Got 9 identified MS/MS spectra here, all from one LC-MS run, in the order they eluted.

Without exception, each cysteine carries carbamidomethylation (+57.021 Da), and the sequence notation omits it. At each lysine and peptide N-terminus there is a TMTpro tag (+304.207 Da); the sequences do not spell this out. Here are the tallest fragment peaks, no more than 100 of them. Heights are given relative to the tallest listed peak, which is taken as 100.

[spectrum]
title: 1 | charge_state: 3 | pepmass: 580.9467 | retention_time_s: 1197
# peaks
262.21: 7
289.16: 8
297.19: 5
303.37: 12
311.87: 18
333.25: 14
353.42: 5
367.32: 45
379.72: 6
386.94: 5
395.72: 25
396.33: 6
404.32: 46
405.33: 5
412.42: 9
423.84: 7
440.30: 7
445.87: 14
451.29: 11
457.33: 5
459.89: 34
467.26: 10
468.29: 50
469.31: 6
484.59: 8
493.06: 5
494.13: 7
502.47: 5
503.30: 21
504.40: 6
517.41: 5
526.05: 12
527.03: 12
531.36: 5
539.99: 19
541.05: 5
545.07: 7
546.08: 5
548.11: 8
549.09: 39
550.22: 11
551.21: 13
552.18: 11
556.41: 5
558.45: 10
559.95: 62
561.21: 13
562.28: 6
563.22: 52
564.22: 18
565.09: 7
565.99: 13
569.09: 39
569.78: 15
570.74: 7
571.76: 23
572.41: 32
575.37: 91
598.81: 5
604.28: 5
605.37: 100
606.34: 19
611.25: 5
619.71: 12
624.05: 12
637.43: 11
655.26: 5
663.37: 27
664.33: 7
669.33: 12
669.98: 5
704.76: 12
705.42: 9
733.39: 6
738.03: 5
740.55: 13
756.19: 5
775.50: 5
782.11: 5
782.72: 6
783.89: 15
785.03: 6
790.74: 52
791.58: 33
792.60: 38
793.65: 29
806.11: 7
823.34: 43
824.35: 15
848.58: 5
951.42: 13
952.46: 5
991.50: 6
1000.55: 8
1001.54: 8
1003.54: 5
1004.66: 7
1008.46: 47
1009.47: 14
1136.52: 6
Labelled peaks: y2 at 262.21, b2^2 at 303.37, y3 at 333.25, b3^2 at 367.32, b4^2 at 395.72, y4 at 404.32, y4 13C at 405.33, y7^2 at 412.42, a1 at 440.30, b5^2 at 459.89, y8-H2O^2 at 467.26, b1 at 468.29, b1 13C at 469.31, y5 at 503.30, y5 13C at 504.40, b6^2 at 539.99, y10^2 at 569.09, precursor-H2O^3 at 575.37, b2 at 605.37, b2 13C at 606.34, b7^2 at 619.71, y11^2 at 637.43, y6 at 663.37, y6 13C at 664.33, b8^2 at 669.33, b9^2 at 704.76, b3 at 733.39, b10^2 at 740.55, b11^2 at 783.89, y7 at 823.34, y7 13C at 824.35, y8 at 951.42, y8 13C at 952.46, y9 at 1008.46, y9 13C at 1009.47, y10 at 1136.52
Leading candidate: YHQGQCCVAASR
Certainty: 99%
Mass error: +1.5 ppm
Explained intensity: 51%
Termini: one end was not made by the enzyme

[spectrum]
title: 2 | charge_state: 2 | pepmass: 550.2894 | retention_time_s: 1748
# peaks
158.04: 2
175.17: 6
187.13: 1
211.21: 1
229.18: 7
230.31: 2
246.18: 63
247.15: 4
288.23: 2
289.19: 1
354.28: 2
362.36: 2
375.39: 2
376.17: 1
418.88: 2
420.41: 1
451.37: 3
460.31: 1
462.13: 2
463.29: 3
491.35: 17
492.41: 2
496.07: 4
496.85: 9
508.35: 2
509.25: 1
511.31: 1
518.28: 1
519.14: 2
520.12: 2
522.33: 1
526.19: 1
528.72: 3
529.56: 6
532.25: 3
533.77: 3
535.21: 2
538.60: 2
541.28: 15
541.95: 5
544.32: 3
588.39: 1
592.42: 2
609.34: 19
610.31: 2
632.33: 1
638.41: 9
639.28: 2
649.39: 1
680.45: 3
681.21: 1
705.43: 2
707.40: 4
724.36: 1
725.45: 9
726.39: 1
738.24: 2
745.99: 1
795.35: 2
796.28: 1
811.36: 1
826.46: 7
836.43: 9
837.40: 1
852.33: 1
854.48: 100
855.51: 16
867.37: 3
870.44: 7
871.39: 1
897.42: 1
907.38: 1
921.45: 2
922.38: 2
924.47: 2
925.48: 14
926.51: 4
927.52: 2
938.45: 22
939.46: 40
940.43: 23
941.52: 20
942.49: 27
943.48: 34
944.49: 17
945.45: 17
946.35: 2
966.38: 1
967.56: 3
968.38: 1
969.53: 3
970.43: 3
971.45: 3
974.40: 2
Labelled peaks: y1 at 175.17, y2-NH3 at 229.18, y2 at 246.18, b1 at 362.36, y3 at 375.39, a2 at 463.29, b2 at 491.35, b2 13C at 492.41, precursor-H2O^2 at 541.28, y5-NH3 at 592.42, y5 at 609.34, b3 at 638.41, b3 13C at 639.28, b4-H2O at 707.40, b4 at 725.45, b4 13C at 726.39, a5 at 826.46, b5-H2O at 836.43, b5-H2O 13C at 837.40, b5 at 854.48, b5 13C at 855.51, b6 at 925.48, b6 13C at 926.51
Leading candidate: GEFSEAR
Certainty: 99%
Mass error: +1.1 ppm
Explained intensity: 48%
Termini: one end was not made by the enzyme

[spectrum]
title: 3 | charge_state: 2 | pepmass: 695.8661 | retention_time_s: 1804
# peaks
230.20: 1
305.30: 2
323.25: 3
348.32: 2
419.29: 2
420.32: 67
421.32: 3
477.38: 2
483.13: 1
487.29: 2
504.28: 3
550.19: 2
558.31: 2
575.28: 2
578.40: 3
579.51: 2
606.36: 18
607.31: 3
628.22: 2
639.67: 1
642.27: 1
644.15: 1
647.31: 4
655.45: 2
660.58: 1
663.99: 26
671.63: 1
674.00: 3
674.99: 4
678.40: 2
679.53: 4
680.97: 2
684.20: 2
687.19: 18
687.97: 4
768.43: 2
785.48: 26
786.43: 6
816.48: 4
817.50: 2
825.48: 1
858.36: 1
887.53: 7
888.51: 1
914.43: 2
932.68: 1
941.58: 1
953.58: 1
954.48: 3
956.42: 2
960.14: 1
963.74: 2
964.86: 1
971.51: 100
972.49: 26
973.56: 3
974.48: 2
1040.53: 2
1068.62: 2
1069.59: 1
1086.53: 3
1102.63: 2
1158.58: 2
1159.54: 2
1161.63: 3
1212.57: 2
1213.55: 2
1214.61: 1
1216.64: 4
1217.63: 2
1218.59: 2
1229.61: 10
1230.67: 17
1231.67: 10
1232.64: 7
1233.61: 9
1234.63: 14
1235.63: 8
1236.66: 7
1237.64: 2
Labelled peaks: b1 at 420.32, b1 13C at 421.32, y4-NH3 at 487.29, y4 at 504.28, a3 at 578.40, b3 at 606.36, b3 13C at 607.31, precursor-H2O^2 at 687.19, y7-NH3 at 768.43, y7 at 785.48, y7 13C at 786.43, b5 at 816.48, b5 13C at 817.50, b6 at 887.53, b6 13C at 888.51, y9-NH3 at 954.48, y9 at 971.51, y9 13C at 972.49, b9 at 1216.64, b9 13C at 1217.63
Leading candidate: N[Deamidated]GEPLASQNR
Certainty: 99%
Mass error: +0.3 ppm
Explained intensity: 60%

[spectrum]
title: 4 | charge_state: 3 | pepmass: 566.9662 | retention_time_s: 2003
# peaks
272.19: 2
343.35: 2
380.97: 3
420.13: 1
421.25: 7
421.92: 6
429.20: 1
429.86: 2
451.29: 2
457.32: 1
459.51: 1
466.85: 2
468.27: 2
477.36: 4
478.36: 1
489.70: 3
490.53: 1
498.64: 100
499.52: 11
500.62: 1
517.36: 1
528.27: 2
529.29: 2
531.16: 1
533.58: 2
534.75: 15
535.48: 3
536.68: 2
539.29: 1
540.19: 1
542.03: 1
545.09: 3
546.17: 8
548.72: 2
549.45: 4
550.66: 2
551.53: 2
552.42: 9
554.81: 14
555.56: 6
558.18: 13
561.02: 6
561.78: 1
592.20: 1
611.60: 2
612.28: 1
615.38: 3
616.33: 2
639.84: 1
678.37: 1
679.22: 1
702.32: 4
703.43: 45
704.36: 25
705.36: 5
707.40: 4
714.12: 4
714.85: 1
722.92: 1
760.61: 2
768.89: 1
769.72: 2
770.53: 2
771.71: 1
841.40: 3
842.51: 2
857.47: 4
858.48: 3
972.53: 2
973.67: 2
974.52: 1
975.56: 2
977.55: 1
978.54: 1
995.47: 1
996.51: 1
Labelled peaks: y8^2 at 421.25, b2 at 477.36, b2 13C at 478.36, y10^2 at 498.64, y5 at 528.27, a3 at 546.17, y6 at 615.38, b4 at 703.43, b4 13C at 704.36, b12^2 at 714.12, y8 at 841.40, y8 13C at 842.51, b6 at 857.47
Leading candidate: ATPEPGPESGQAPR isolated at M+1
Certainty: 99%
Explained intensity: 53%

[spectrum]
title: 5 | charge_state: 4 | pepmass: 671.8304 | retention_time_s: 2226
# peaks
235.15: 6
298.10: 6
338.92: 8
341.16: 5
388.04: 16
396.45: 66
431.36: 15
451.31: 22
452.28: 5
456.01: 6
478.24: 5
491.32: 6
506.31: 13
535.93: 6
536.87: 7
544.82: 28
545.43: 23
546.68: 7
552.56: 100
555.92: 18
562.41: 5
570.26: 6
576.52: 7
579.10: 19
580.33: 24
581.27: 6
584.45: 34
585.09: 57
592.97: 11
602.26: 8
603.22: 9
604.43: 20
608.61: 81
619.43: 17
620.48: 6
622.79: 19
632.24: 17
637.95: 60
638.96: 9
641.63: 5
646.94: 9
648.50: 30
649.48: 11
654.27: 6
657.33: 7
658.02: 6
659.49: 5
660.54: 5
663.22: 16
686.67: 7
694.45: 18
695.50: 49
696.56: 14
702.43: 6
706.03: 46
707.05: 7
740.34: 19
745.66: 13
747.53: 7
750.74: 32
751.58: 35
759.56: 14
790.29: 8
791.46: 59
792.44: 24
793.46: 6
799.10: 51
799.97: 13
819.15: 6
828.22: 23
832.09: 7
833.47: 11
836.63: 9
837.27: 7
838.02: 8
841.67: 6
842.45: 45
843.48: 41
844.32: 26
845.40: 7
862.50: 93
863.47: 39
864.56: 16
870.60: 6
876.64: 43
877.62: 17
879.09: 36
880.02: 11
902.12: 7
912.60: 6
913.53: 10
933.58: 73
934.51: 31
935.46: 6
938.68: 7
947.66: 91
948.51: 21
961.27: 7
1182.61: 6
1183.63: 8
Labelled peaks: y4^2 at 396.45, y1 at 451.31, y1 13C at 452.28, a2 at 478.24, b2 at 506.31, y6^2 at 544.82, y11^3 at 552.56, y2-H2O at 562.41, y2 at 580.33, y2 13C at 581.27, b9^2 at 584.45, y13^3 at 608.61, b3 at 619.43, b3 13C at 620.48, b15^3 at 632.24, y8^2 at 637.95, y14^3 at 646.94, b10^2 at 648.50, b4-NH3 at 659.49, y3 at 694.45, y9^2 at 695.50, b11^2 at 706.03, b18^3 at 745.66, b5 at 747.53, y10^2 at 759.56, y4 at 791.46, y4 13C at 792.44, b13^2 at 799.10, y11^2 at 828.22, b6 at 862.50, b6 13C at 863.47, y12^2 at 876.64, b14^2 at 879.09, b7 at 933.58, b7 13C at 934.51, b15^2 at 947.66
Leading candidate: SNLGADAPHQN[Deamidated]GECHPNEK
Certainty: 98%
Mass error: +0.7 ppm
Explained intensity: 61%

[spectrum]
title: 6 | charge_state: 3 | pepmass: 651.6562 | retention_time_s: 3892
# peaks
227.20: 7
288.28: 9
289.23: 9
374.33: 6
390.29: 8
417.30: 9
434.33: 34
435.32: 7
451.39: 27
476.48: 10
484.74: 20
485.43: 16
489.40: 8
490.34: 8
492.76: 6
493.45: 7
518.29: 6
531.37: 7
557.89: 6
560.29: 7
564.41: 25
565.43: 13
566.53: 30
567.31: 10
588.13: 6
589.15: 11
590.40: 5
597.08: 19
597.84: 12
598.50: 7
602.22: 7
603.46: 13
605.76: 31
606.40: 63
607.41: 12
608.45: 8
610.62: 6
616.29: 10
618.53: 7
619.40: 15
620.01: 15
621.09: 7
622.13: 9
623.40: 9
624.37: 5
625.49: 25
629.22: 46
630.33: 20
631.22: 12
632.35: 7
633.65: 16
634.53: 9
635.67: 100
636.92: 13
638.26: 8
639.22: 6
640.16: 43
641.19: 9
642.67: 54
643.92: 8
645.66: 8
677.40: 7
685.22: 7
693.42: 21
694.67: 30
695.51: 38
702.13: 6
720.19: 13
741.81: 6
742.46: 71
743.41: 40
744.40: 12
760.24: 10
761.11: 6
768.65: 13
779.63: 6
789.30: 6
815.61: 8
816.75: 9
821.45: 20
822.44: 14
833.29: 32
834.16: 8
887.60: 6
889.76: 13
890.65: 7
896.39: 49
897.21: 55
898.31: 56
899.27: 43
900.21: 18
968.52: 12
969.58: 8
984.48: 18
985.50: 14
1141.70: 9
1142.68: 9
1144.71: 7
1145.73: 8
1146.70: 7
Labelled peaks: y2 at 289.23, y3 at 417.30, b1 at 434.33, b1 13C at 435.32, y7^2 at 492.76, b2 at 531.37, y4 at 564.41, b7^2 at 566.53, y9^2 at 605.76, precursor-H2O^3 at 645.66, y5 at 693.42, b9^2 at 694.67, b4 at 742.46, b4 13C at 743.41, b10^2 at 768.65, y6 at 821.45, b12^2 at 889.76, b6 at 968.52, b6 13C at 969.58, y7 at 984.48
Leading candidate: EPPNPEYQEFQNR isolated at M+1
Certainty: 90%
Explained intensity: 25%

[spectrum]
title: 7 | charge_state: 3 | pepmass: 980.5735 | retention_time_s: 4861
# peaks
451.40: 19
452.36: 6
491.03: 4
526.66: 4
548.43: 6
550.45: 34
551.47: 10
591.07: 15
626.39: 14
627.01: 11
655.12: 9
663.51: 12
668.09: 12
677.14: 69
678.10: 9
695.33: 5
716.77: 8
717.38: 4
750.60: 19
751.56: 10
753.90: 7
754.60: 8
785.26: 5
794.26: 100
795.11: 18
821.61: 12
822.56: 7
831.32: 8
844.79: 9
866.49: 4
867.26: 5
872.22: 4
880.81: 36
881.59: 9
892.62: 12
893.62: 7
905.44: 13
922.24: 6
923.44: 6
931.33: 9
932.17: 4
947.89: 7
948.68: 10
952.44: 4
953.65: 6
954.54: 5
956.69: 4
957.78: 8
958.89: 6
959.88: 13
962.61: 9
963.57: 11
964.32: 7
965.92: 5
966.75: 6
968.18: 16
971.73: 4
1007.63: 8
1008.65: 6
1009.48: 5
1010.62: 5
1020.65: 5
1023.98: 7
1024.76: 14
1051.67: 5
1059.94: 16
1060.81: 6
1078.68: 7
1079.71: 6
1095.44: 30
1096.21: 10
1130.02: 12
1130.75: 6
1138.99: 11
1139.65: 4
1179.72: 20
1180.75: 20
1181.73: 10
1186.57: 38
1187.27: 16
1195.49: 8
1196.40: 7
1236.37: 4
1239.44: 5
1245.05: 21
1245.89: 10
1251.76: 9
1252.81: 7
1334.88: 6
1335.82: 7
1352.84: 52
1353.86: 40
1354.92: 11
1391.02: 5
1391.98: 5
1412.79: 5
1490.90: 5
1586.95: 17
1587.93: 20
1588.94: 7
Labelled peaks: y1 at 451.40, y1 13C at 452.36, y2 at 550.45, y2 13C at 551.47, b6^2 at 591.07, b7^2 at 626.39, y3 at 663.51, b8^2 at 677.14, y4 at 750.60, y4 13C at 751.56, y14^2 at 794.26, y5 at 821.61, y5 13C at 822.56, b12^2 at 831.32, y15^2 at 844.79, b13^2 at 880.81, y6 at 892.62, y6 13C at 893.62, b14^2 at 931.33, b15-H2O^2 at 957.78, b4-H2O at 962.61, b4-NH3 at 963.57, b15^2 at 966.75, y7 at 1007.63, y7 13C at 1008.65, b5 at 1051.67, b17^2 at 1059.94, y8 at 1078.68, y8 13C at 1079.71, b18^2 at 1095.44, b19^2 at 1138.99, y9 at 1179.72, b20^2 at 1195.49, b21^2 at 1245.05, b7 at 1251.76, b7 13C at 1252.81, b8-H2O at 1334.88, b8 at 1352.84, b8 13C at 1353.86, y14 at 1586.95, y14 13C at 1587.93
Leading candidate: KATAAEATPGPGVTADAASIVK isolated at M+1
Certainty: 99%
Explained intensity: 60%

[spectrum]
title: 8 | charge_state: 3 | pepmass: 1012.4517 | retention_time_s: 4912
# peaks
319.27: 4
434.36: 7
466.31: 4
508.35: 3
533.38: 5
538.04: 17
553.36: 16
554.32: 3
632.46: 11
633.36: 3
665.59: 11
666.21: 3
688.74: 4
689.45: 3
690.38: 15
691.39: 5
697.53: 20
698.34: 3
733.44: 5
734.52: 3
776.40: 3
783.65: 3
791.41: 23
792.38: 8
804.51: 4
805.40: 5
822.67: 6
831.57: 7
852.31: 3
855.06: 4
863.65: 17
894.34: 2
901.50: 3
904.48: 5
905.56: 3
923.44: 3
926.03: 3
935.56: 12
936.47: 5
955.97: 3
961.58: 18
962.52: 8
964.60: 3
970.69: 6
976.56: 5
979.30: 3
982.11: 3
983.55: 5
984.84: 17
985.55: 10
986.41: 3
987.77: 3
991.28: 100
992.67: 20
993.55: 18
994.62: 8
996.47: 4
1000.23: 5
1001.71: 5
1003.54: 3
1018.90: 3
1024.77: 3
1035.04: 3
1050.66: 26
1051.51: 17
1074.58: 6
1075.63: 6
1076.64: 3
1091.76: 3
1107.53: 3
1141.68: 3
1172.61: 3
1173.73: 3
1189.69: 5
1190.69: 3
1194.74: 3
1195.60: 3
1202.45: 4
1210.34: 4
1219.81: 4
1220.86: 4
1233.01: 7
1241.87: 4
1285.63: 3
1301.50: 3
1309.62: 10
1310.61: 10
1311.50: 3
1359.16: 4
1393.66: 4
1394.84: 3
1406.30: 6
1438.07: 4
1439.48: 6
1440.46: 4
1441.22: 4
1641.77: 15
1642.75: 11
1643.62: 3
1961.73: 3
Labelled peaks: y3 at 319.27, b1 at 434.36, y4 at 466.31, b2 at 533.38, y10^2 at 538.04, y5 at 553.36, y5 13C at 554.32, b3 at 632.46, b3 13C at 633.36, y6 at 690.38, y6 13C at 691.39, y13^2 at 697.53, b4 at 733.44, y15^2 at 783.65, y7 at 791.41, y7 13C at 792.38, y16^2 at 863.65, y8 at 904.48, y8 13C at 905.56, b15^2 at 923.44, b6 at 935.56, b6 13C at 936.47, y9 at 961.58, y9 13C at 962.52, y18^2 at 964.60, y19^2 at 992.67, y20^2 or b7 at 1050.66, y10 at 1074.58, b8 at 1107.53, y11-NH3 at 1172.61, y11 at 1189.69, y11 13C at 1190.69, b9 at 1194.74, b10 at 1309.62, b10 13C at 1310.61, b13 at 1641.77, b13 13C at 1642.75
Leading candidate: EVVTSDDGSDCGDGM[Oxidation]DLGLTHSFSGR isolated at M+1
Certainty: 99%
Explained intensity: 46%

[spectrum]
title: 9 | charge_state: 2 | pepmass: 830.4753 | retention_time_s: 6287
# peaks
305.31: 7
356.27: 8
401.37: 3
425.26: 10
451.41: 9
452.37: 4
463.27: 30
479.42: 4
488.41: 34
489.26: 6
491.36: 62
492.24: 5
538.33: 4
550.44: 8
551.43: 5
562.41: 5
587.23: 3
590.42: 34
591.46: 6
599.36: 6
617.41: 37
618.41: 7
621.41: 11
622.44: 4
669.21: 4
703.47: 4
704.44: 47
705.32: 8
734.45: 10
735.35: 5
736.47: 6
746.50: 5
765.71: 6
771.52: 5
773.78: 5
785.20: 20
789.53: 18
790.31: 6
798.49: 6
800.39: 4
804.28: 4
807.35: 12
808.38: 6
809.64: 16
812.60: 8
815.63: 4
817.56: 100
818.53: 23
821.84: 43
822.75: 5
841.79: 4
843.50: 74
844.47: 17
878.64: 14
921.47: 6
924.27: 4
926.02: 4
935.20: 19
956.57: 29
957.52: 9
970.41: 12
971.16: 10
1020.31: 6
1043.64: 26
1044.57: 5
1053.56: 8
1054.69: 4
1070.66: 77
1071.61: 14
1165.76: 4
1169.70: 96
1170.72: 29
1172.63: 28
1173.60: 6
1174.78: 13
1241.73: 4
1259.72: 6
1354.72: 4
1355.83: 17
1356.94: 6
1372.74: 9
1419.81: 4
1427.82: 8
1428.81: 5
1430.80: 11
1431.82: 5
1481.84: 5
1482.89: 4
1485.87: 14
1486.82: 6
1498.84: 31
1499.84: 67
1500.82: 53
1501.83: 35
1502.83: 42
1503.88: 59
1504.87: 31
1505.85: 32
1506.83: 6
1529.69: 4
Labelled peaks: y3 at 401.37, a1 at 463.27, y4 at 488.41, y4 13C at 489.26, b1 at 491.36, b1 13C at 492.24, a2 at 562.41, b2 at 590.42, b2 13C at 591.46, y5-H2O at 599.36, y5 at 617.41, y5 13C at 618.41, b3 at 704.44, b3 13C at 705.32, y6 at 746.50, a4 at 789.53, b4 at 817.56, b4 13C at 818.53, precursor-H2O^2 at 821.84, y7 at 843.50, y7 13C at 844.47, y8 at 956.57, y8 13C at 957.52, b6 at 1043.64, b6 13C at 1044.57, y9-NH3 at 1053.56, y9-NH3 13C at 1054.69, y9 at 1070.66, y9 13C at 1071.61, y10 at 1169.70, y10 13C at 1170.72, b7 at 1172.63, b7 13C at 1173.60, b8-H2O at 1241.73, b8 at 1259.72, b9-H2O at 1354.72, b9-NH3 at 1355.83, b9-NH3 13C at 1356.94, b9 at 1372.74, b10 at 1485.87, b10 13C at 1486.82
Leading candidate: WVNLPEESLLR
Certainty: 99%
Mass error: +2.6 ppm
Explained intensity: 58%

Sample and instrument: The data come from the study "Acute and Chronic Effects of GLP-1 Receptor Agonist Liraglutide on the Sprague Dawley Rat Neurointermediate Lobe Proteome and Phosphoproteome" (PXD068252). Biological source: Rattus norvegicus. Recorded for this sample: material: neurointermediate lobe of pituitary; strain: Sprague Dawley; fraction: 10. Protease for the digest: trypsin. Mass spectrometer Orbitrap Fusion Lumos, fragmentation CID. The fragment scans are low resolution (about ±0.5 m/z).